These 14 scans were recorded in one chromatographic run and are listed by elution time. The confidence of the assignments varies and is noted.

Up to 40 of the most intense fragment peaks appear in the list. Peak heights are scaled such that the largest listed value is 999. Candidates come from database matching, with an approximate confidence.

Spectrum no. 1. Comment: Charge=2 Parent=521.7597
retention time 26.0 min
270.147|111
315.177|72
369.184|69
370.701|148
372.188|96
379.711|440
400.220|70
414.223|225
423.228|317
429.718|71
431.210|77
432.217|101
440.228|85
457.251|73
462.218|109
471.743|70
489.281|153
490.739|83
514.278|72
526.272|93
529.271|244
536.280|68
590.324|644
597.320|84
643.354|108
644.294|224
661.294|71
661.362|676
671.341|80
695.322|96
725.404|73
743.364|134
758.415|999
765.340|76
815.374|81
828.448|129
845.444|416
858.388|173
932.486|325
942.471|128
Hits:
1. LADVDPAEGR: strong
Ion assignments:
432.217,y4
529.271,y5
644.294,y6
743.364,y7
372.188,y7^2
858.388,y8

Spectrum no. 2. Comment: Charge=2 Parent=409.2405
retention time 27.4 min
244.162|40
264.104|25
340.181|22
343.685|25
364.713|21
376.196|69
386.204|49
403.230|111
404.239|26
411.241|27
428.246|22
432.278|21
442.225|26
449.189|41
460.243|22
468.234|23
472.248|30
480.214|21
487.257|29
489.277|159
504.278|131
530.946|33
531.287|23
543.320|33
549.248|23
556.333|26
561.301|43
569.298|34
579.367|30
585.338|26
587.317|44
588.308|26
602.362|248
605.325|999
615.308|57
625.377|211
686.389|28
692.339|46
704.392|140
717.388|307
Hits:
1. LVTTLDR: very strong
Ion assignments:
403.230,y3
504.278,y4
605.325,y5
704.392,y6
386.204,y3-NH3
487.257,y4-NH3
587.317,y5-H2O
588.308,y5-NH3
686.389,y6-H2O

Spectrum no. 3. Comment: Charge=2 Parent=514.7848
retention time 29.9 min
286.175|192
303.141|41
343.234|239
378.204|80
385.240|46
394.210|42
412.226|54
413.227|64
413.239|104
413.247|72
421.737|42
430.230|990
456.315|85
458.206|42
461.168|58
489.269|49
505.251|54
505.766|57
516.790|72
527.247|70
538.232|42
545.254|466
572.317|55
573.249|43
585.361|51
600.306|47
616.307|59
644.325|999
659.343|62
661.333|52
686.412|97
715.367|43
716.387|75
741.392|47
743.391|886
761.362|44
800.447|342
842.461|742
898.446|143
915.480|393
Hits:
1. SVVVVDPEGK: very strong
Ion assignments:
430.230,y4
545.254,y5
644.325,y6
743.391,y7
842.461,y8
421.737,y8^2
286.175,b3
385.240,b4
412.226,y4-H2O
527.247,y5-H2O
413.227,y8-NH3^2
413.239,int(VVVD)
Probably mixed in: IDNTEIPVK (2+, m/z 514.79): y3 343.234, y4 456.315, b5 573.249, y5 585.361, y7 800.447, y8 915.480

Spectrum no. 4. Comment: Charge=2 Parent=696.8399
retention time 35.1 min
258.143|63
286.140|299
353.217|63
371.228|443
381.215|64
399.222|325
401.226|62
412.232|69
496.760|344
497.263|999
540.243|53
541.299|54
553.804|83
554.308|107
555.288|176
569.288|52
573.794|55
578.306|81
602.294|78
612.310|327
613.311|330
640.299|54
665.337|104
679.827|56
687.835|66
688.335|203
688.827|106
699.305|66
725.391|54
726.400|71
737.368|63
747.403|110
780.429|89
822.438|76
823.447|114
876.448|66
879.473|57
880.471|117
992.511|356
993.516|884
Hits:
1. TATNEEIQEMVK: weak
Ion assignments:
747.403,y6
876.448,y7
687.835,prec-H2O^2
688.335,prec-NH3^2

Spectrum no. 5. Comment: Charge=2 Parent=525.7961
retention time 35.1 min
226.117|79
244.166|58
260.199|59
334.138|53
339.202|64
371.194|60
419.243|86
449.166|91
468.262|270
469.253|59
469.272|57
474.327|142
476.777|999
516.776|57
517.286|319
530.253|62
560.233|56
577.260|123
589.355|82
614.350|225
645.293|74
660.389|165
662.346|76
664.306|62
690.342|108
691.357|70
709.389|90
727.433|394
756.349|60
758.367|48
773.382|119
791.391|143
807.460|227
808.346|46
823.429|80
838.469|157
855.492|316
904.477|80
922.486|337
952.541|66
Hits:
1. KDFADLTIK: very strong
Ion assignments:
260.199,y2
474.327,y4
589.355,y5
660.389,y6
807.460,y7
922.486,y8
577.260,b5
690.342,b6
791.391,b7
904.477,b8
226.117,b2-H2O
560.233,b5-NH3
773.382,b7-H2O
662.346,a6
517.286,prec-NH3^2
334.138,int(DFA)
449.166,int(DFAD)

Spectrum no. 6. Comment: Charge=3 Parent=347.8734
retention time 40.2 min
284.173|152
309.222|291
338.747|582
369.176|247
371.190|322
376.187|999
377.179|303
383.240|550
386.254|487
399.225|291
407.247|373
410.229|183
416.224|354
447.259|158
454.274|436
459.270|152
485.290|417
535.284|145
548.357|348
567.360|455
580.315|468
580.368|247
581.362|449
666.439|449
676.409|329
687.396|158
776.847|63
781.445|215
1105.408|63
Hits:
1. FIDVLAVHK: very strong
Ion assignments:
284.173,y2
383.240,y3
454.274,y4
567.360,y5
666.439,y6
781.445,y7
376.187,b3
399.225,int(DVLA)

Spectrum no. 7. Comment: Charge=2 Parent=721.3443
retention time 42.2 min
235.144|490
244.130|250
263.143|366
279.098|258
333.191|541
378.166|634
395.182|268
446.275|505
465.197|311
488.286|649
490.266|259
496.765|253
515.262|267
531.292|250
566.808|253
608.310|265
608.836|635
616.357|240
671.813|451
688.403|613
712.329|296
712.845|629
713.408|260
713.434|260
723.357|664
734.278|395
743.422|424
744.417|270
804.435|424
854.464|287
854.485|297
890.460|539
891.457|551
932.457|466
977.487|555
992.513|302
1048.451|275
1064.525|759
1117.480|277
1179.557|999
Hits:
1. VYDSSSDELIWK: very strong
Ion assignments:
333.191,y2
446.275,y3
688.403,y5
890.460,y7
977.487,y8
1064.525,y9
1179.557,y10
671.813,y11^2
263.143,b2
378.166,b3
465.197,b4
235.144,a2
279.098,int(YD)
891.457,y7+i

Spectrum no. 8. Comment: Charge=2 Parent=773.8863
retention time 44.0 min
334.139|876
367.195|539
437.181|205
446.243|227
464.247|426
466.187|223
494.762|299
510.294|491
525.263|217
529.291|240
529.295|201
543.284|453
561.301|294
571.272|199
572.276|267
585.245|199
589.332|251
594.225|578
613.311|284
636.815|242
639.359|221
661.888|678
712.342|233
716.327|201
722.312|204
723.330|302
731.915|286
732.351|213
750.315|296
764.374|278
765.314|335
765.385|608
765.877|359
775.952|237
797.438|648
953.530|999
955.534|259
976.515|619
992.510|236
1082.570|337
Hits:
1. FADMEGVTSVYISK: strong
Ion assignments:
510.294,y4
797.438,y7
953.530,y9
1082.570,y10
334.139,b3
594.225,b5
750.315,b7

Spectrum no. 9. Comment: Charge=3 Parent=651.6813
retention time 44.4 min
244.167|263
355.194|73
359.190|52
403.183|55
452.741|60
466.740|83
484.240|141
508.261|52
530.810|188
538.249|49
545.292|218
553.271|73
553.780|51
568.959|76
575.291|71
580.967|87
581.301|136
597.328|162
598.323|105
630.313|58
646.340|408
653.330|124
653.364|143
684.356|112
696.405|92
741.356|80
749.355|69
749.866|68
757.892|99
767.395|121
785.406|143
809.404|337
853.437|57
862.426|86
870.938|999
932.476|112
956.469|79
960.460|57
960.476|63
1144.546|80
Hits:
1. VIPEKELSTFYTSVDPK: very strong
Ion assignments:
244.167,y2
359.190,y3
545.292,y5
646.340,y6
809.404,y7
956.469,y8
1144.546,y10
757.892,y13^2
870.938,y15^2
862.426,y15-NH3^2
403.183,int(TSVD)
484.240,int(PEKE)
597.328,int(PEKEL)
684.356,int(PEKELS)

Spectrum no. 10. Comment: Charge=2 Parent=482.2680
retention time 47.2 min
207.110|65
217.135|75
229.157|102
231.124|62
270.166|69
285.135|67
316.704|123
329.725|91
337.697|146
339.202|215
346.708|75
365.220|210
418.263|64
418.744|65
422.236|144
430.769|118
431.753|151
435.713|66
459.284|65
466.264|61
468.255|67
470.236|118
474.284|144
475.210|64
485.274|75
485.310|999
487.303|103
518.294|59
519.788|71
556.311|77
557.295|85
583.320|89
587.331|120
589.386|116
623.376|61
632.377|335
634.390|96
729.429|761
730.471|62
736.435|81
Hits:
1. SFPFPQLK: strong
Ion assignments:
485.310,y4
632.377,y5
729.429,y6
365.220,y6^2
207.110,a2
339.202,int(PQL)
470.236,int(PFPQ)
583.320,int(PFPQL)

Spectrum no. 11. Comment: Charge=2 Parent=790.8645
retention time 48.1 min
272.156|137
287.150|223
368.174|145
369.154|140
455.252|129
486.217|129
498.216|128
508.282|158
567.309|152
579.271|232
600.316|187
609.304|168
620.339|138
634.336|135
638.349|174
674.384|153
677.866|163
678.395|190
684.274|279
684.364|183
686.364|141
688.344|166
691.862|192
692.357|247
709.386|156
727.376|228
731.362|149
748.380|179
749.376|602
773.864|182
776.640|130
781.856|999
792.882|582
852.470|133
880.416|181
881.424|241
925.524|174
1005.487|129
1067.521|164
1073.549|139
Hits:
1. QWAEWMGITTSDR: strong
Ion assignments:
579.271,y5
692.357,y6
749.376,y7
880.416,y8
731.362,y7-H2O
368.174,b3-H2O
369.154,b3-NH3
684.274,b5-NH3
287.150,a2
781.856,prec-H2O^2

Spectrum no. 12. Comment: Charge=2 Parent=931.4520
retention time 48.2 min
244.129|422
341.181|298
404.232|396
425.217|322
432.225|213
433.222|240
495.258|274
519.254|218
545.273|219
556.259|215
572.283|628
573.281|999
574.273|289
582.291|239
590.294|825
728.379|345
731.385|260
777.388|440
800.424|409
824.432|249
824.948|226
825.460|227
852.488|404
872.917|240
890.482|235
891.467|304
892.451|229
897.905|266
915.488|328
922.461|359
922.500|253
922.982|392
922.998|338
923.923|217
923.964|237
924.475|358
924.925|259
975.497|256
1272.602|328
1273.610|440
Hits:
1. GLNFSAPLSEYTSAYNK: strong
Ion assignments:
495.258,y4
582.291,y5
1272.602,y11
432.225,b4
519.254,b5
590.294,b6
800.424,b8
244.129,y2-NH3
572.283,b6-H2O
404.232,a4
922.461,prec-H2O^2
1273.610,y11+i

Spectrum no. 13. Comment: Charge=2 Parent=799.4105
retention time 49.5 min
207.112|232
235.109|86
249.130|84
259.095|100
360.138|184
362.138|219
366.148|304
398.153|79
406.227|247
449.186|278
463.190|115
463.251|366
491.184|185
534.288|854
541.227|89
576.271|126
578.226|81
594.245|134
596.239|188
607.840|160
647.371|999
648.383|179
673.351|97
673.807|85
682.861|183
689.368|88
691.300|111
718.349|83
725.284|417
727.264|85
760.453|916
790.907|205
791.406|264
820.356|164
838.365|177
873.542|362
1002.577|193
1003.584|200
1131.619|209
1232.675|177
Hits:
1. SFMTEEILIAGSTAK: very strong
Ion assignments:
406.227,y4
463.251,y5
534.288,y6
647.371,y7
760.453,y8
873.542,y9
1002.577,y10
1131.619,y11
1232.675,y12
235.109,b2
366.148,b3
596.239,b5
725.284,b6
838.365,b7
607.840,y12-H2O^2
673.351,y13-H2O^2
449.186,b4-H2O
578.226,b5-H2O
820.356,b7-H2O
207.112,a2
790.907,prec-NH3^2
360.138,int(TEE)
362.138,int(MTE)
491.184,int(MTEE)
791.406,prec-NH3^2+i
1003.584,y10+i

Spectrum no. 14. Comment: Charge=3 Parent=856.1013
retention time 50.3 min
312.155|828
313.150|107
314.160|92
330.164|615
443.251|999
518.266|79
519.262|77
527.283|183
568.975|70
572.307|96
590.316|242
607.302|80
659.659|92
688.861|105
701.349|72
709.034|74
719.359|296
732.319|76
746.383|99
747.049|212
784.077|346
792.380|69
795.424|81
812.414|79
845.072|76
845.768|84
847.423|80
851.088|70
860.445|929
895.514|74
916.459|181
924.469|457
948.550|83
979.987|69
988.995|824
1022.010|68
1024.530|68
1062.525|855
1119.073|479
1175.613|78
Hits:
1. DTILFEQPLDAADDKVTVYDLGK: strong
Ion assignments:
795.424,y7
860.445,y16^2
924.469,y17^2
988.995,y18^2
1062.525,y19^2
1119.073,y20^2
1175.613,y21^2
784.077,y21^3
330.164,b3
443.251,b4
590.316,b5
719.359,b6
847.423,b7
688.861,y13-H2O^2
746.383,y14-H2O^2
979.987,y18-H2O^2
312.155,b3-H2O
572.307,b5-H2O
701.349,b6-H2O

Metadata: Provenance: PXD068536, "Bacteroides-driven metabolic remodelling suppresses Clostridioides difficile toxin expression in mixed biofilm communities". Sample from Phocaeicola dorei CL02T00C15. The study asks how Bacteroides species change Clostridioides difficile toxin expression in mixed biofilms. Proteomics compares Phocaeicola (Bacteroides) dorei biofilms grown alone with biofilms co-cultured with C. difficile, three biological replicates each. Biofilms in SAB+ medium under anaerobic conditions; tryptic digestion; label-free nanoLC (C18 PepSep) coupled to timsTOF Pro in DDA-PASEF mode. The sample: strain: CL02T00C15; medium: SAB+ broth. Digestion enzyme: trypsin. The peptides were measured on timsTOF Pro.